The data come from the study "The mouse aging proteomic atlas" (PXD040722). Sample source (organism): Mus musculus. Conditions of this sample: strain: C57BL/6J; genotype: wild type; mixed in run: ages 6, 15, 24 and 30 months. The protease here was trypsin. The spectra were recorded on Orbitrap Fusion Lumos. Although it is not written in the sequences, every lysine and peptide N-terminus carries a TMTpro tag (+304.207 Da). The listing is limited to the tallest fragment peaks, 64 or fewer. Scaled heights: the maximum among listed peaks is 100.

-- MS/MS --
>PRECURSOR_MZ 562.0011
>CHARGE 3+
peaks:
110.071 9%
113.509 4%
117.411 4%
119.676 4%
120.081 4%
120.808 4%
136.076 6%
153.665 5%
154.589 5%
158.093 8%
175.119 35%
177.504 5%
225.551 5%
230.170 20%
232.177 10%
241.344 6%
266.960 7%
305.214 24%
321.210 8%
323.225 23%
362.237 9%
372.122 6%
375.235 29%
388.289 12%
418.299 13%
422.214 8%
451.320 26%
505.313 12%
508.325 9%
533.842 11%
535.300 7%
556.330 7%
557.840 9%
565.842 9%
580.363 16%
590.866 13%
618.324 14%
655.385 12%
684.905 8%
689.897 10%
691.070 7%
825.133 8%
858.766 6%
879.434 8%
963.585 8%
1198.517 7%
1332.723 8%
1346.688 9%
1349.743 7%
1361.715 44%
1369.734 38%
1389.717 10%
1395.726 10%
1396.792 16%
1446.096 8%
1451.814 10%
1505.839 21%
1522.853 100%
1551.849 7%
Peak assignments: 158.093 = y1-NH3 | 175.119 = y1 | 305.214 = cleaved tag | 375.235 = y3 | 418.299 = b1 | 533.842 = b4++ | 556.330 = precursor-NH3+++ | 590.866 = b5++ | 618.324 = y5 | 655.385 = b6++ | 689.897 = b7-H2O++ | 1396.792 = b7
Likeliest peptide: LSKENESLR
Chance of being right: 98%
Lower-ranked matches: none
Mods: only the fixed ones
Calculated mass: 1682.9812 Da
Share of listed intensity explained: 25%
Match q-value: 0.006
Observed mass: 1682.981 Da
Order not fixed by the main ion series: S2-E4